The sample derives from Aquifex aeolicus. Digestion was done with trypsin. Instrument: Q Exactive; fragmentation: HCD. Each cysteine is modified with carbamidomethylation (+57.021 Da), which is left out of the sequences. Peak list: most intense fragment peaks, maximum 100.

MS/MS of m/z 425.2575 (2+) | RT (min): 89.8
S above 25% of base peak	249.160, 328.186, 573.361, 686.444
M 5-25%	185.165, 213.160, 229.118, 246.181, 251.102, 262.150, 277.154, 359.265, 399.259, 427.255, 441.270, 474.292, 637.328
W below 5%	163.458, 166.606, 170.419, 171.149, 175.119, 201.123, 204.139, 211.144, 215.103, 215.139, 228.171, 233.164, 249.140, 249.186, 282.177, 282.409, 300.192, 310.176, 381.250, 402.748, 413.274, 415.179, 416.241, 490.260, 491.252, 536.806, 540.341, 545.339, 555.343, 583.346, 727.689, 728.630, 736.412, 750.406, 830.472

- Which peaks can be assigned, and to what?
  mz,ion
246.181,y_2
359.265,y_3
474.292,y_4
573.361,y_5
686.444,y_6
277.154,b_2
491.252,b_4
228.171,y_2-18
249.160,a_2
185.165,internal LV-28
201.123,internal DL-28
213.160,internal LV
215.103,internal VD
229.118,internal DL
328.186,internal LVD
427.255,internal VDLV
441.270,internal LVDL

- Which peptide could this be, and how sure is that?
  YLVDLVK (near certain)